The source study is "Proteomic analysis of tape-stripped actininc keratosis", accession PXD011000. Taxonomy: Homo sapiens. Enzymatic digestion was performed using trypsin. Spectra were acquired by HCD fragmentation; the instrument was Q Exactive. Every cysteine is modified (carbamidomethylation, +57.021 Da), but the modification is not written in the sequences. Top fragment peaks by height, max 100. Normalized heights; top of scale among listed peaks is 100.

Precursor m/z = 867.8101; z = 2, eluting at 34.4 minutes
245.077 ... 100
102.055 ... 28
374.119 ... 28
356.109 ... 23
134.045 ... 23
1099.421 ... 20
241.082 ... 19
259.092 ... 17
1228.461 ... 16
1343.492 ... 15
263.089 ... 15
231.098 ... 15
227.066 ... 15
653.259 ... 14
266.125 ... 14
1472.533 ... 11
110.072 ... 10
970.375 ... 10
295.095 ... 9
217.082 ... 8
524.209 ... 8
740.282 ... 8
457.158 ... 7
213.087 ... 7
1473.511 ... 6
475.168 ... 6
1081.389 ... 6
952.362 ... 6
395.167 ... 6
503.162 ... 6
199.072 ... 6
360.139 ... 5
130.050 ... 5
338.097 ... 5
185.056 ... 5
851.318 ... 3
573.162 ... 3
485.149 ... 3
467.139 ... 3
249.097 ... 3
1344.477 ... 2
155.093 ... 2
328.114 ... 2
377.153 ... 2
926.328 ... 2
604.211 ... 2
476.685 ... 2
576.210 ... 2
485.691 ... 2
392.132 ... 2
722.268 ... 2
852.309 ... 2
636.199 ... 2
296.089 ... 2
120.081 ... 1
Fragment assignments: immonium E (102.055), immonium H (110.072), y1 (134.045), int ES-H2O (199.072), int ET-H2O (213.087), int ES (217.082), int ET (231.098), int EE-H2O (241.082), y2-H2O (245.077), b2-NH3 (249.097), int EE (259.092), y2 (263.089), b2 (266.125), int ETE (360.139), y3-H2O (374.119), b3-H2O (377.153), y3 (392.132), b3 (395.167), int EEES (475.168), b8-H2O²⁺ (476.685), b8²⁺ (485.691), int EEDE (503.162), b4 (524.209), y5 (636.199), b5 (653.259), b6-H2O (722.268), b6 (740.282), b7-H2O (851.318), b7-NH3 (852.309), b8-H2O (952.362), b8 (970.375), b9 (1099.421), b10 (1228.461), b11 (1343.492), b12 (1472.533)
Candidates: {"HQEEESETEEDEED": "99%"}
Modified residues: none
Calculated monoisotopic mass: 1733.6024 Da
Matched intensity: 81%
Backbone bonds with an ion: 11 of 13
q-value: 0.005
From protein: Filaggrin-2 (FLG2, Q5D862)
Location: 108-121
Organism: Homo sapiens
Order taken from the database: H1-Q2, E7-T8